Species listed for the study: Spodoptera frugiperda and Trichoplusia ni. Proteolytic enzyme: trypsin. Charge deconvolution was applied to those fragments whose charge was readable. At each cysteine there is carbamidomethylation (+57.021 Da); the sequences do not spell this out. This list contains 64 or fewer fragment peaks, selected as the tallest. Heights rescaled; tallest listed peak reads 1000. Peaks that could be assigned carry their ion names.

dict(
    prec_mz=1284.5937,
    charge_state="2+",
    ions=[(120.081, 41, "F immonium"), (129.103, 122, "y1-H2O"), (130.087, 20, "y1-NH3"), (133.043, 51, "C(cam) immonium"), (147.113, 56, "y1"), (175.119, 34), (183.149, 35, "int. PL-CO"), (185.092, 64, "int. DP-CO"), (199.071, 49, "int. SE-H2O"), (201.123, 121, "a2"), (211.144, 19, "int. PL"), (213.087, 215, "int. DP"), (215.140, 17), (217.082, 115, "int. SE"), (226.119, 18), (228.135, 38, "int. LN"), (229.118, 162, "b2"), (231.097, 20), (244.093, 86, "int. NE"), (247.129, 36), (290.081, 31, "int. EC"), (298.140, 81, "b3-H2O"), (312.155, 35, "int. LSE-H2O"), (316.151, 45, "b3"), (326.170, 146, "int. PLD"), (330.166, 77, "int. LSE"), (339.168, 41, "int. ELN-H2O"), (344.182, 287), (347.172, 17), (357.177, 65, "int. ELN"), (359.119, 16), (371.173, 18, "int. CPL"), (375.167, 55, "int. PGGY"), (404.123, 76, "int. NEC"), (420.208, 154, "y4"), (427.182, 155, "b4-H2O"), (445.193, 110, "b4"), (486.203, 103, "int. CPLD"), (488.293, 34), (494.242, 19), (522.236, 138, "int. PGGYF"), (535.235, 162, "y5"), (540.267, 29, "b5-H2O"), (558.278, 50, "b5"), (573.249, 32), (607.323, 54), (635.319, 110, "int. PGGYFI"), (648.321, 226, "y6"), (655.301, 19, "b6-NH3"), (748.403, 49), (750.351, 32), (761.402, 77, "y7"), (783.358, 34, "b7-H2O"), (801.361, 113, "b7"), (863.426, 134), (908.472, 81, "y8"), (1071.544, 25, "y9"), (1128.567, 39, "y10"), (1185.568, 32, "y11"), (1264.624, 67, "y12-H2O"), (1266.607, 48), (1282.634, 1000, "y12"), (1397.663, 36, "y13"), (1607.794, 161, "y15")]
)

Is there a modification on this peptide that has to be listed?
Yep: deamidation on N19.

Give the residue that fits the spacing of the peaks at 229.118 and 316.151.
The peaks are 87.033 apart, matching serine (S) with residue mass 87.032.

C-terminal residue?
That is lysine (K).

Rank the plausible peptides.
{"DLSELNECPLDPGGYFIIN[+0.9840]GSEK": "99%"}

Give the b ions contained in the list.
b2, b3, b4, b5 and b7.